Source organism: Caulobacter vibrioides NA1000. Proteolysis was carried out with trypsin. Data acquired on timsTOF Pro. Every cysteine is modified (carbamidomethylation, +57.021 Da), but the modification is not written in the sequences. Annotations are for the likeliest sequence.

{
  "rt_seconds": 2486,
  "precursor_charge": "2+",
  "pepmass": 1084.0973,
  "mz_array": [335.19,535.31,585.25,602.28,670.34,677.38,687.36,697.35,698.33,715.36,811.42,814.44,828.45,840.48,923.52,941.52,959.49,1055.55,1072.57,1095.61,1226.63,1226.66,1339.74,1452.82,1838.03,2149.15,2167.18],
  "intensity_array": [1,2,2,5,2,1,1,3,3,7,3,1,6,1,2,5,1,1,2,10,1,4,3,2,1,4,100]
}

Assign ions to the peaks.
[(335.19, "y_3 +STK"), (535.31, "y_5 +SI"), (677.38, "y_7 +AA"), (814.44, "y_8 +H"), (1095.61, "y_11 +PAI"), (1226.66, "y_12 +M"), (1339.74, "y_13 +I"), (1452.82, "y_14 +L"), (840.48, "y_16++ +NI"), (1838.03, "y_18 +SA"), (602.28, "b_6"), (715.36, "b_7 +I"), (828.45, "b_8 +L"), (941.52, "b_9 +I"), (1072.57, "b_10 +M"), (585.25, "b_6-NH3"), (697.35, "b_7-H2O"), (698.33, "b_7-NH3"), (811.42, "b_8-NH3"), (923.52, "b_9-H2O"), (1055.55, "b_10-NH3"), (687.36, "a_7"), (2167.18, "parent")]

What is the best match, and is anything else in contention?
LTDSANILIMPAIHAASISTK [confident, 99%]

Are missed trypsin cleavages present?
None were missed.

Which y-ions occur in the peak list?
y3, y5, y7, y8, y11, y12, y13, y14, y16 and y18.

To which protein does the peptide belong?
NADP-dependent malic enzyme (CCNA_03663, A0A0H3CFK2), residues 694 to 714.